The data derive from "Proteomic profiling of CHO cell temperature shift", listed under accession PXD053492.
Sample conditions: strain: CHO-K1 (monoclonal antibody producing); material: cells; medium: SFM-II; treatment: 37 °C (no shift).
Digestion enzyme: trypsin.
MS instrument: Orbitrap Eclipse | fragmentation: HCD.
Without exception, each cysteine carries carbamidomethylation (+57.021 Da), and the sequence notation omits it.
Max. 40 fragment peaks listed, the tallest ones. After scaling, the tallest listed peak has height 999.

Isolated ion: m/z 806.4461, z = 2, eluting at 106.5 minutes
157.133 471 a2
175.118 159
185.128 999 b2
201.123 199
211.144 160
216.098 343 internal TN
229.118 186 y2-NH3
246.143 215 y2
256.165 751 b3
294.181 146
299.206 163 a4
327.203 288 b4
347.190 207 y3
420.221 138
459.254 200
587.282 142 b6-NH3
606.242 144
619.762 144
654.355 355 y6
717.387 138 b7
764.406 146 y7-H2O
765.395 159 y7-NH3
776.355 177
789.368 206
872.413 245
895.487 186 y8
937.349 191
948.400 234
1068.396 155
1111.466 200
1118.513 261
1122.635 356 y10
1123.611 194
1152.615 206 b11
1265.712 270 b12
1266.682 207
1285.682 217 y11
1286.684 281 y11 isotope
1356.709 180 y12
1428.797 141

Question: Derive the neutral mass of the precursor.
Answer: From (m/z − 1.00728) × 2 we get 1610.878 Da.

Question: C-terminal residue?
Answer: Leucine or isoleucine (L/I)

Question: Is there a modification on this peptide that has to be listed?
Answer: None.

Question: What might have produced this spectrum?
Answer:
  LAAAYNLLQHGITNL	99%

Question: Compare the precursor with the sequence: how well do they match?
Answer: The theoretical value, m/z 806.4463, yields a relative error of -0.2 ppm.

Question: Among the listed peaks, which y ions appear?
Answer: y2, y3, y6, y8, y10, y11 and y12.

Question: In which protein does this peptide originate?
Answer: ATP-dependent 6-phosphofructokinase (Pfkl, A0A8C2M7T8), residues 99 to 113; number of other genes with the same peptide: 1.

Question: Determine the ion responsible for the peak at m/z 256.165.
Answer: The peak at m/z 256.165 is b3: the first 3 residues (LAA), charge 1+.